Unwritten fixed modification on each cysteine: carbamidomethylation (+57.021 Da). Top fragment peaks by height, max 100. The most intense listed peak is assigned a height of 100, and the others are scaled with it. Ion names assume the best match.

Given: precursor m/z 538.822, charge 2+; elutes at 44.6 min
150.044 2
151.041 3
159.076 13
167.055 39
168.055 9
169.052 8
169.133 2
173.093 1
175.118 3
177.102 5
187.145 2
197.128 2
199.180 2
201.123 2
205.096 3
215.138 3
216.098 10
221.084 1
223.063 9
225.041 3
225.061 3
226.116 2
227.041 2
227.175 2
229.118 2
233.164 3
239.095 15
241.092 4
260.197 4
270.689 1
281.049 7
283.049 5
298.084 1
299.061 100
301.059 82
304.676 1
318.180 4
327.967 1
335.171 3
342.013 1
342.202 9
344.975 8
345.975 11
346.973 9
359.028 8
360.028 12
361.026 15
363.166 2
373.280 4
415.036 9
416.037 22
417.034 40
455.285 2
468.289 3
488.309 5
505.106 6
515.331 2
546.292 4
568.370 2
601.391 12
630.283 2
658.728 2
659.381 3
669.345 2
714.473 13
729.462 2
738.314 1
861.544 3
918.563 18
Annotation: y2 at 260.197; y3 at 373.280; y4 at 488.309; y5 at 601.391; y6 at 714.473; y7 at 861.544; y8 at 918.563; b2 at 159.076; b3 at 216.098; b4 at 363.166; a4 at 335.171
Sequences that fit:
- SAGFILDLLK: 90%
Elemental formula: C51H85N11O14
Explained intensity: 15%
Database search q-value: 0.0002
Observed mass: 1075.629 Da

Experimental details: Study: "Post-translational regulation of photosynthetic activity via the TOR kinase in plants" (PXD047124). Derived from Nicotiana benthamiana. Protease: trypsin. Instrument: Q Exactive; fragmentation: HCD.